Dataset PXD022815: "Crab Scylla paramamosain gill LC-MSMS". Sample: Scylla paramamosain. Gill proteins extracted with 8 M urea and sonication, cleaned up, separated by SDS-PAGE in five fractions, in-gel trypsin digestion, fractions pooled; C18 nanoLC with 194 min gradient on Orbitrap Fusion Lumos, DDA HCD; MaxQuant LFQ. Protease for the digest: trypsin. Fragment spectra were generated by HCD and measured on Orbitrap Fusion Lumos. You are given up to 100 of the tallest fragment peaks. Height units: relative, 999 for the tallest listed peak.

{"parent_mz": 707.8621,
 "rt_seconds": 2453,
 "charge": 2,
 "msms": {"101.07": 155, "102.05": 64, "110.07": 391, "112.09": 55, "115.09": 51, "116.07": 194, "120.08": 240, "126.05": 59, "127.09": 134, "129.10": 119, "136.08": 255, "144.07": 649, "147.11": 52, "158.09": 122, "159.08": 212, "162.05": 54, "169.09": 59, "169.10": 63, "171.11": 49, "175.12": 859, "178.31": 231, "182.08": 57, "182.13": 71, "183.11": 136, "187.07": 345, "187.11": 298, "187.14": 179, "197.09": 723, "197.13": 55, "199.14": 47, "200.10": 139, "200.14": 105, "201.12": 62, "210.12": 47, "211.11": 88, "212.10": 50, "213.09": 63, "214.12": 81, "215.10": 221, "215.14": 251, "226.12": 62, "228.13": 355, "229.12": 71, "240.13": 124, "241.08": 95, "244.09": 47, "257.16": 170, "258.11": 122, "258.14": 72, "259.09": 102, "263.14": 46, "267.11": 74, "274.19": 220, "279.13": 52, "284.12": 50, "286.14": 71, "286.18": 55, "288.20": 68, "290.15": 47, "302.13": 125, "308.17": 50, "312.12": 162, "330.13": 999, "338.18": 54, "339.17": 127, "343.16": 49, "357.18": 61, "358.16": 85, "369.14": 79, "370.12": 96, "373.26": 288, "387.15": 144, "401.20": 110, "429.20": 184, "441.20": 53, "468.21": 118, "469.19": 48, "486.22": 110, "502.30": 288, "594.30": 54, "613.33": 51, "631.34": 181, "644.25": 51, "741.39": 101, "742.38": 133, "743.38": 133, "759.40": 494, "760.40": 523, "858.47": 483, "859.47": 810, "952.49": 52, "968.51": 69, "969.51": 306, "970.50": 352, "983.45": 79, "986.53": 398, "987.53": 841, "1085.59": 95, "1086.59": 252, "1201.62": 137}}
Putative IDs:
- (+42.01)-TADVQVQEEVVR	0.99
Mods: acetylation on the N-terminus
Theoretical neutral mass: 1413.7100 Da
Mass error: -0.2 ppm
Intensity explained: 57%
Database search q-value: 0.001
Organism: Scylla paramamosain
Ion assignments: {"101.07": "Imm-Q", "102.05": "Imm-E", "112.09": "Imm-R-NH3", "116.07": "a1+", "144.07": "b1+", "158.09": "y1-NH3+", "159.08": "int(AD-CO)", "175.12": "y1+", "187.07": "int(AD)", "187.11": "a2+", "197.09": "b2-H2O+", "199.14": "int(VV)", "200.14": "int(VQ-CO)", "201.12": "int(EV-CO)", "211.11": "int(EV-H2O)", "215.10": "b2+", "228.13": "int(VQ)", "229.12": "int(EV)", "241.08": "int(EE-H2O)", "257.16": "y2-NH3+", "258.11": "int(QE)", "259.09": "int(EE)", "274.19": "y2+", "286.14": "int(ADV)", "302.13": "a3+", "312.12": "b3-H2O+", "330.13": "b3+", "339.17": "int(VQE-H2O)", "343.16": "int(DVQ)", "357.18": "int(VQE)", "358.16": "int(EEV)", "369.14": "int(QEE-H2O)", "373.26": "y3+", "387.15": "int(QEE)", "401.20": "a4+", "429.20": "b4+", "486.22": "int(VQEE)", "502.30": "y4+", "613.33": "y5-H2O+", "631.34": "y5+", "741.39": "y6-H2O+", "759.40": "y6+", "858.47": "y7+", "968.51": "y8-H2O+", "986.53": "y8+", "1085.59": "y9+"}